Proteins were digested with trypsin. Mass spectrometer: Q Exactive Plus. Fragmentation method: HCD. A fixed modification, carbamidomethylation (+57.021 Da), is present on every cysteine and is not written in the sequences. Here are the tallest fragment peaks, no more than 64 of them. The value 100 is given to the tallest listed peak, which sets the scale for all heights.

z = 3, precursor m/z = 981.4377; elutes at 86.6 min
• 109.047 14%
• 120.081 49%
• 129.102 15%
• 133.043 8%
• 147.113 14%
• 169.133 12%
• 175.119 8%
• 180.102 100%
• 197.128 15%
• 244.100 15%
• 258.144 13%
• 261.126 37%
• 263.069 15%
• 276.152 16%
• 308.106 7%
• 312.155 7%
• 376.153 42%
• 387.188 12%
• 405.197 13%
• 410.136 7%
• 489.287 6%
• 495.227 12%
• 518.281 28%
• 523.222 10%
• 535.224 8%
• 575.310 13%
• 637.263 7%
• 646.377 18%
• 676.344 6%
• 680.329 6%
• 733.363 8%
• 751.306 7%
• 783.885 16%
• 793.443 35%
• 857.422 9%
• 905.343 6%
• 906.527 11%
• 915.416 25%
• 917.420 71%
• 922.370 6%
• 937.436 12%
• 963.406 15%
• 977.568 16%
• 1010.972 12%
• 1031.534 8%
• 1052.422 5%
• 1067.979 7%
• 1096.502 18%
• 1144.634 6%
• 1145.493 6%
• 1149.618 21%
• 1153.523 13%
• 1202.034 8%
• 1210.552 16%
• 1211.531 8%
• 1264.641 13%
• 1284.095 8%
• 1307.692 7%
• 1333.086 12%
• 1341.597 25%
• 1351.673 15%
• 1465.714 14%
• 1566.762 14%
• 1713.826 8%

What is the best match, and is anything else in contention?
- LM[+15.9949]DFNNGNFCFTNSDGDAIFKLEEK (prob. 0.99)

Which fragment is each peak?
ion	m/z
y(1)	147.113
y(2)	276.152
y(3)	405.197
y(4)	518.281
y(5)	646.377
y(6)	793.443
y(7)	906.527
y(8)	977.568
y(8) 2+	489.287
y(10)	1149.618
y(10) 2+	575.310
y(11)	1264.641
y(12)	1351.673
y(12) 2+	676.344
y(13)	1465.714
y(13) 2+	733.363
y(14)	1566.762
y(14) 2+	783.885
y(15)	1713.826
y(15) 2+	857.422
y(16) 2+	937.436
y(17) 2+	1010.972
y(19) 2+	1096.502
y(20) 2+	1153.523
y(21) 2+	1210.552
y(23) 2+	1341.597
b(2)	261.126
b(3)	376.153
b(4)	523.222
b(5)	637.263
b(6)	751.306
b(8)	922.370
y(1)-H2O	129.102
y(2)-H2O	258.144
y(3)-H2O	387.188
y(21)-NH3 2+	1202.034
y(23)-NH3 2+	1333.086
b(2)-CH4SO	197.128
b(3)-CH4SO	312.155
b(8)-NH3	905.343
b(9)-NH3	1052.422
a(4)	495.227
int. M[+15.9949]D	263.069
int. FC	308.106
int. M[+15.9949]DF	410.136
immonium F	120.081
immonium C(cam)	133.043